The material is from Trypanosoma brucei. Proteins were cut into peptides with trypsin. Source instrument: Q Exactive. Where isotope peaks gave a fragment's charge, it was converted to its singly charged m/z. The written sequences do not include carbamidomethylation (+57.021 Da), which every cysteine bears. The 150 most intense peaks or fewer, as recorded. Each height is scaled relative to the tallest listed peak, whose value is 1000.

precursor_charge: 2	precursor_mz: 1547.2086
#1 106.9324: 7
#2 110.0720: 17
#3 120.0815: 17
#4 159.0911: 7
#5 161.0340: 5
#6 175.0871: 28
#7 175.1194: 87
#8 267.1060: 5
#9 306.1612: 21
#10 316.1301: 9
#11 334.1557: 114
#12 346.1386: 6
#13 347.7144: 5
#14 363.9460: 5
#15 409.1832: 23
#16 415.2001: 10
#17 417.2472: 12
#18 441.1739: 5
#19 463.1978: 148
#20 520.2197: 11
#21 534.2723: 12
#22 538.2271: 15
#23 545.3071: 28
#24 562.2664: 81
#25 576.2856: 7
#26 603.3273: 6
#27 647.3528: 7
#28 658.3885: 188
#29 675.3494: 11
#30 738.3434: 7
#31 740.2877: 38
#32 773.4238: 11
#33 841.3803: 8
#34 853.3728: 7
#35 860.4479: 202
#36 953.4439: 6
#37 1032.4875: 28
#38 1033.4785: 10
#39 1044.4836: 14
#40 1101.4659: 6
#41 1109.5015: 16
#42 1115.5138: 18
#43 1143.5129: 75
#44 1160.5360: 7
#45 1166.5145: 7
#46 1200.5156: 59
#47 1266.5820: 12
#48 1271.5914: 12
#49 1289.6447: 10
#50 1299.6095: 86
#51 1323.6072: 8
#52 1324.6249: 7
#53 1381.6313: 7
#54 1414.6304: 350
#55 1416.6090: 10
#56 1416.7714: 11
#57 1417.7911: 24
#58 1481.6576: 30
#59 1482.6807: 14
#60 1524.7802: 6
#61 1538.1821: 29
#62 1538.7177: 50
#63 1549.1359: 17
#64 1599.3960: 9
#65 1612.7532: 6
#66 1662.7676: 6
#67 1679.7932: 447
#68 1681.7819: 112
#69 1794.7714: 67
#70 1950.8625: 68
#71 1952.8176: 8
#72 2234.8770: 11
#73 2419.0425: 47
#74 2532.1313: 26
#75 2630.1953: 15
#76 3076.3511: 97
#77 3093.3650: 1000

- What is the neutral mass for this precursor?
  From (m/z − 1.00728) × 2 we get 3092.403 Da.

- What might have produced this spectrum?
  FWEVISDEHGVDPTGTYQGDSDLQLER
Estimated confidence: very high

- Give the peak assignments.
  1679.7932 = y15, 1414.6304 = b12, 860.4479 = y7, 658.3885 = y5, 463.1978 = b3, 334.1557 = b2, 175.1194 = y1, 1299.6095 = b11, 562.2664 = b4, 1143.5129 = b9, 1200.5156 = b10, 1538.7177 = precursor-NH3^2+, 2419.0425 = y22, 1538.1821 = precursor-H2O^2+, 1032.4875 = y9, 545.3071 = y4, 2532.1313 = y23, 409.1832 = internal HGVD, 306.1612 = a2, 1115.5138 = a9, 110.0720 = immonium H, 120.0815 = immonium F, 1044.4836 = y19^2+, 417.2472 = y3, 534.2723 = a4, 1266.5820 = y23^2+, 675.3494 = b5, 773.4238 = y6, 415.2001 = internal WEV, 316.1301 = internal WE, 1323.6072 = y11, 159.0911 = immonium W, 647.3528 = a5, 1166.5145 = y21^2+, 1612.7532 = b14, 1662.7676 = y15-NH3

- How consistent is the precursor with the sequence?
  Using the theoretical m/z of 1547.2072, one obtains an error of +0.9 ppm.

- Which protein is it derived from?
  Tubulin beta chain (TB927.1.2330, Q4GYY6), residues 20 to 46.

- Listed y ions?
  y1, y3, y4, y5, y6, y7, y9, y11, y15, y19, y21, y22 and y23.